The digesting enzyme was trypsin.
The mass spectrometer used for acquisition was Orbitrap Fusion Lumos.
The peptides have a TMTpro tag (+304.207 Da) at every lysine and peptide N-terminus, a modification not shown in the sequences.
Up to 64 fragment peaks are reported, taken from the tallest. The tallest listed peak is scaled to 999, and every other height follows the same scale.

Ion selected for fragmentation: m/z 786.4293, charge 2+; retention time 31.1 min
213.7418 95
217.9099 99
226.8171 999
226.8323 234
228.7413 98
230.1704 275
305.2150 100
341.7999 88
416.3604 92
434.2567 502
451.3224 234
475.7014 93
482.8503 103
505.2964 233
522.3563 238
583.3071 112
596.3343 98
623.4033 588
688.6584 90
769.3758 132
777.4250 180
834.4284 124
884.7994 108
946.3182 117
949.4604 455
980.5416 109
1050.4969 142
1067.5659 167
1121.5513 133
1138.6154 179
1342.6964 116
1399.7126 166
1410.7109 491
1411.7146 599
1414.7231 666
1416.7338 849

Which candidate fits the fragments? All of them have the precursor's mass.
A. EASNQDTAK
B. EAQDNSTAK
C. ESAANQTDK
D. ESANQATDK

The answer is A. Match counts for b and y ions: 12 for A, 10 for B, 5 for C and 6 for D.

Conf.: 99%
Peak assignments: y1 451.32, y2 522.36, y3 623.40, y6 980.54, y7 1067.57, y8 1138.62, b1 434.26, b2 505.30, b5 834.43, b6 949.46, b7 1050.50, b8 1121.55, p-H2O 2+ 777.43, whole tag 305.22